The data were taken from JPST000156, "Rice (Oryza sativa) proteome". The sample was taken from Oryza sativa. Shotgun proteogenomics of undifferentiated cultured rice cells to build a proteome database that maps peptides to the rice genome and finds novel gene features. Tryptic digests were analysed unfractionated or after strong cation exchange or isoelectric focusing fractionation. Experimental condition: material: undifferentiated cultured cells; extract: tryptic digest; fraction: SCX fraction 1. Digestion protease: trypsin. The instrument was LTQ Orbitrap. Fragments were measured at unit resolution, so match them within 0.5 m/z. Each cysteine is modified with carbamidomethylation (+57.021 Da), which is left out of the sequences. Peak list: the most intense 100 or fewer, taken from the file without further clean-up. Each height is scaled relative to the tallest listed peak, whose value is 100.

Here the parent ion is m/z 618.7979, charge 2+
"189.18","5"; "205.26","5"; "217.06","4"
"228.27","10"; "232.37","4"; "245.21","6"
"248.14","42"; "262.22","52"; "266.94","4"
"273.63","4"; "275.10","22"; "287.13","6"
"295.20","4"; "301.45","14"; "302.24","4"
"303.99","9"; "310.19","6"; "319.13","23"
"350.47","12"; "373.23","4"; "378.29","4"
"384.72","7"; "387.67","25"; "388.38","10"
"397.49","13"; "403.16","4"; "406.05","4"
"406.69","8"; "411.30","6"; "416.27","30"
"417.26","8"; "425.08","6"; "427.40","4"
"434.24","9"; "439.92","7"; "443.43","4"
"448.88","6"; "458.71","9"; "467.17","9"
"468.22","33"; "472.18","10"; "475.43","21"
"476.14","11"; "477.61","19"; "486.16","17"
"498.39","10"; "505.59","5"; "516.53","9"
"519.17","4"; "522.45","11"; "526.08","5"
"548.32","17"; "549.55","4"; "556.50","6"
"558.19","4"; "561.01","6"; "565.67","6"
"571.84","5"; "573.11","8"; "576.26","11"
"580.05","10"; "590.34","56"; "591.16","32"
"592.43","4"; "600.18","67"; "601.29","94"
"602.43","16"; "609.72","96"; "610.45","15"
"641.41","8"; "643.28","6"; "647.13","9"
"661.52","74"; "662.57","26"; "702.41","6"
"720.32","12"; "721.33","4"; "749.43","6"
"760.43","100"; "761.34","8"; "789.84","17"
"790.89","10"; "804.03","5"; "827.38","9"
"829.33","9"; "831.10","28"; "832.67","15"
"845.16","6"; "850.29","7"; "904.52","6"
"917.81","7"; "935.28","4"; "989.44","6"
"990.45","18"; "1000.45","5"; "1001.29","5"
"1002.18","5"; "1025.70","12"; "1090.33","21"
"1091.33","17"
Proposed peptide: CSASAVADSIQK
Match confidence: 99%
Alternatives: -
PTMs: only the fixed ones
Calculated mass: 1235.5816 Da
Intensity explained: 39%
Cleavages seen: 10 of 11
Peaks accounted for: {"248.14": "b(2)", "275.10": "y(2)", "319.13": "b(3)", "378.29": "a(4)", "388.38": "y(3)", "406.05": "b(4)", "416.27": "y(8)++", "475.43": "y(4)", "558.19": "b(6)-H2O", "576.26": "b(6)", "590.34": "y(5)", "609.72": "parent-H2O++", "643.28": "y(6)-H2O", "647.13": "b(7)", "661.52": "y(6)", "662.57": "y(6) isotope", "760.43": "y(7)", "761.34": "y(7) isotope", "989.44": "y(10)", "1090.33": "b(11)", "1091.33": "b(11) isotope"}